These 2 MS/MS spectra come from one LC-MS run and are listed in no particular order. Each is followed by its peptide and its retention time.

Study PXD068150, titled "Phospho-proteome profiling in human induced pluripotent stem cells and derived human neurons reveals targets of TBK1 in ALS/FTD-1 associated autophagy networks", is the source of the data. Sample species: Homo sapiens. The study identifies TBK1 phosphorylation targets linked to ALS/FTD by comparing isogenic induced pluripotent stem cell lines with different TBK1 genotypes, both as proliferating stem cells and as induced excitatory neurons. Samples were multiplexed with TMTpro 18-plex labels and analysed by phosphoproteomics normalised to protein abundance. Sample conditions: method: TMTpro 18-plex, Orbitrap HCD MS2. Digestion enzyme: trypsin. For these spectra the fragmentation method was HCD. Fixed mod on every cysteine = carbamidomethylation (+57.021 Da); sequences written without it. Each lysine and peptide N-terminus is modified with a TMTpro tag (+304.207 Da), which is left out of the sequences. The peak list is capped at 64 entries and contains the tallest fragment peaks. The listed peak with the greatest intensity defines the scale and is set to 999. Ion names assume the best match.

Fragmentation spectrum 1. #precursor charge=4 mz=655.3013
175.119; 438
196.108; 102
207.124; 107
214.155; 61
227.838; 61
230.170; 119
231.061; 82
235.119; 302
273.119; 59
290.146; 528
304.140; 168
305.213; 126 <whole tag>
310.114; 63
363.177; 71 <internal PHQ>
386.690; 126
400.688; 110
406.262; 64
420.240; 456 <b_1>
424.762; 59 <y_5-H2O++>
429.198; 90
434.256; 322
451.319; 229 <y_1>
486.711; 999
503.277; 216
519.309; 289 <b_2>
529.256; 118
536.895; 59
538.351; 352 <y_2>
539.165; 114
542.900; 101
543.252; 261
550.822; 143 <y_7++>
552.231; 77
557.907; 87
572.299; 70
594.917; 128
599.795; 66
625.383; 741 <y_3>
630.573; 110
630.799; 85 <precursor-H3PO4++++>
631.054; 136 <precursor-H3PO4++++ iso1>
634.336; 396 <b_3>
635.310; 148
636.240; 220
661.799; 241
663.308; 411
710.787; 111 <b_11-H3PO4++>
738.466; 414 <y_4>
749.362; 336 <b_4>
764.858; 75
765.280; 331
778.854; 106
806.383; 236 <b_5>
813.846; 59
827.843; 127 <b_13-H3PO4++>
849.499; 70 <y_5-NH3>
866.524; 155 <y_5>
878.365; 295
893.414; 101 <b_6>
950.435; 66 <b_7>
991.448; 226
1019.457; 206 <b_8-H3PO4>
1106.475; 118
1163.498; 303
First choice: DVDDGSGS[Phospho]PHS[Phospho]PHQLSSK (99%)
Elution time: 107.0 minutes

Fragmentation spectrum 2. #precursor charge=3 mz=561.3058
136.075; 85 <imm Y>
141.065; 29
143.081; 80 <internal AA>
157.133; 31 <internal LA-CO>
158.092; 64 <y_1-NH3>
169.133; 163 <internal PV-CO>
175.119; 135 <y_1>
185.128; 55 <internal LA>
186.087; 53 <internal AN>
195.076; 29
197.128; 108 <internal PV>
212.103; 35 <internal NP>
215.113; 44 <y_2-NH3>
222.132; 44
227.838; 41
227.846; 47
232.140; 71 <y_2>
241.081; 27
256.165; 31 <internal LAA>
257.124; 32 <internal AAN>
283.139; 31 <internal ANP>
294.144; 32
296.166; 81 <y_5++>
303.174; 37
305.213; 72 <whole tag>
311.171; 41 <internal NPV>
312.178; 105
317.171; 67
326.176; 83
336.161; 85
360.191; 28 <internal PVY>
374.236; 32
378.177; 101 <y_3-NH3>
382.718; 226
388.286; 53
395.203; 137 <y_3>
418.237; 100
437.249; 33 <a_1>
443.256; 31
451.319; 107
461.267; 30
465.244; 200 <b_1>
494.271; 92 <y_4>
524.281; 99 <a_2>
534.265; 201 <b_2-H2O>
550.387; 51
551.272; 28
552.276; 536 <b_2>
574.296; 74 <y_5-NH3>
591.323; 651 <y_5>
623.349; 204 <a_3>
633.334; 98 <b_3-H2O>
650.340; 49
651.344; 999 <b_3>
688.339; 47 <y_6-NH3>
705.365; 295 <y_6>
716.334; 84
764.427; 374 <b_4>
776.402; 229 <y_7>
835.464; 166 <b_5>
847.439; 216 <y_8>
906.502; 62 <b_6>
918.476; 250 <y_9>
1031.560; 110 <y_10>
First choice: CSVLAAANPVYGR (99%)
Elution time: 139.6 minutes